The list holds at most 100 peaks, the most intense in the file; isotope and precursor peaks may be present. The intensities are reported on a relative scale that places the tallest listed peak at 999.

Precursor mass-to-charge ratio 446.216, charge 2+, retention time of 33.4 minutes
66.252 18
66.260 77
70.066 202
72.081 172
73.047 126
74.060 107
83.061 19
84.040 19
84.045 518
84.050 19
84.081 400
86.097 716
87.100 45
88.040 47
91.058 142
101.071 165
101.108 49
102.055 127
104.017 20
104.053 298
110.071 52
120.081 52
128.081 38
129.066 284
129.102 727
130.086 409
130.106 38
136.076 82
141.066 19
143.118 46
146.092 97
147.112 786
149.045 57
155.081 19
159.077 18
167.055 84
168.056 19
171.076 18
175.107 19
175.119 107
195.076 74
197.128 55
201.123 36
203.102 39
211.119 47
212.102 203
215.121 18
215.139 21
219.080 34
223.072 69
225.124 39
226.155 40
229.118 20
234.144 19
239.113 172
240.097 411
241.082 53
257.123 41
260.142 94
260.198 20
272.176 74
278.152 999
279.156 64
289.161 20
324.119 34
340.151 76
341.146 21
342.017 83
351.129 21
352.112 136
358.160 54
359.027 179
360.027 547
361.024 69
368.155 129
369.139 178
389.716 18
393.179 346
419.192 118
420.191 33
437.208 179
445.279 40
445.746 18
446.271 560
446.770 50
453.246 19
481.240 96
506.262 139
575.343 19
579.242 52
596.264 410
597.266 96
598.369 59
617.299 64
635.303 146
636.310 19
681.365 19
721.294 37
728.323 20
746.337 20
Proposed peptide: QQEIDMK
Assignment confidence: 0.99
Competing matches: none
Formula: C36H62N10O14S
Monoisotopic mass: 890.4168 Da
Bond coverage: 5 of 6
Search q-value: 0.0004
Protein: Unconventional myosin-VI (Myo6, Q64331)
Measured neutral mass: 890.417 Da
Order taken from the database: none
Fragment annotation:
  278.152 y2
  147.112 y1
  129.102 y1-H2O
  86.097 imm(L/I)
  84.045 imm(E-H2O)
  240.097 b2-NH3
  596.264 b5-H2O
  130.086 y1-NH3
  84.081 imm(K-NH3)
  393.179 y3
  104.053 imm(M)
  437.208 p-H2O²⁺
  369.139 b3-NH3
  239.113 b2-H2O
  101.071 a1
  635.303 y5
  506.262 y4
  368.155 b3-H2O
  102.055 imm(E)
  481.240 b4-H2O
  597.266 b5-H2O isotope
  260.142 y2-H2O
  340.151 internal EID-H2O
  617.299 y5-H2O
  279.156 y2 isotope
  358.160 internal EID
  101.108 imm(K)
  88.040 imm(D)
  87.100 imm(L/I) isotope
  257.123 b2
  130.106 y1-H2O isotope
  201.123 internal ID-CO
  229.118 internal ID
  746.337 y6-NH3
  636.310 y5 isotope

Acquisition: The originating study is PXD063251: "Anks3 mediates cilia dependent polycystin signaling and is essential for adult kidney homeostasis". The sample comes from Mus musculus. Sample details: strain: Pkd1 flox/flox; Pax8rtTA; TetOCre; material: primary kidney cell culture; extract: anti-Anks3 immunoprecipitate, 75 kDa gel band. Digestion was done with trypsin. Acquired on Q Exactive Plus.